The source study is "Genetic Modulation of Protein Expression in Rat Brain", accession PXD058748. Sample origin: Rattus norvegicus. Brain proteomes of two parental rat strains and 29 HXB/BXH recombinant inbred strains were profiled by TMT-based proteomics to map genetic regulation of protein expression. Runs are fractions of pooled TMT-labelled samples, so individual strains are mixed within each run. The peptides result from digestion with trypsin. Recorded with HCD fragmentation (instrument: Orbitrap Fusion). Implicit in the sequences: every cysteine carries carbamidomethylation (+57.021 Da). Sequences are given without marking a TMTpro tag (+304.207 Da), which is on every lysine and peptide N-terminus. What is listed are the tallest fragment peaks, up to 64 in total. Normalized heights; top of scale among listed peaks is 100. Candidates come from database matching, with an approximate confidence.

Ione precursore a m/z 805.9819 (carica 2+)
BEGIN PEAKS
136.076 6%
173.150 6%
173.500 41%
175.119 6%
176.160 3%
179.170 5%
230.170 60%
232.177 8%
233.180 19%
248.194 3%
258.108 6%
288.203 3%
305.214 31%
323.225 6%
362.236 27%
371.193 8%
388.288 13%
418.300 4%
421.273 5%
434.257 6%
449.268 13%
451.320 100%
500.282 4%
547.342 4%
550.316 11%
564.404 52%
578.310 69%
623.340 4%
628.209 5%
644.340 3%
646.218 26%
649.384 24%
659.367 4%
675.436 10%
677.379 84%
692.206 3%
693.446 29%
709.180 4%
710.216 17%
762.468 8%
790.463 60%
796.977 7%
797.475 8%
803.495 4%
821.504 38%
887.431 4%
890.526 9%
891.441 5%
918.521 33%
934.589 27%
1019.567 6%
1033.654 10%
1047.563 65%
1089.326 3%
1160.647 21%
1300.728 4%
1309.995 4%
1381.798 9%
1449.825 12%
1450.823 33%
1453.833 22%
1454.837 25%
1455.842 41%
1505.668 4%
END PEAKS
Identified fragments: 451.32 = y1 +K, 564.40 = y2 +I, 693.45 = y3 +E, 821.50 = y4 +Q, 934.59 = y5 +I, 1033.65 = y6 +V, 362.24 = b1 +G, 449.27 = b2 +S, 578.31 = b3 +E, 677.38 = b4 +V, 790.46 = b5 +I, 918.52 = b6 +Q, 1047.56 = b7 +E, 1160.65 = b8 +I, 675.44 = y3-H2O, 803.50 = y4-H2O, 659.37 = b4-H2O, 421.27 = a2, 550.32 = a3, 649.38 = a4, 762.47 = a5, 890.53 = a6, 1019.57 = a7, 796.98 = parent-H2O 2+, 797.48 = parent-NH3 2+, 258.11 = internal QE, 371.19 = internal IQE, 305.21 = tag ion
Ranking:
- GSEVIQEIK, very high
Modifications: only the fixed ones; Elemental formula: C59[13C]14H125N13[15N]4O22; Calculated mass: 1609.9536 Da; Bond coverage: 8 of 8; Protein: Ro60, Y RNA binding protein (Ro60, A0ABK0LK12); Residues: 91-99; Species: Rattus norvegicus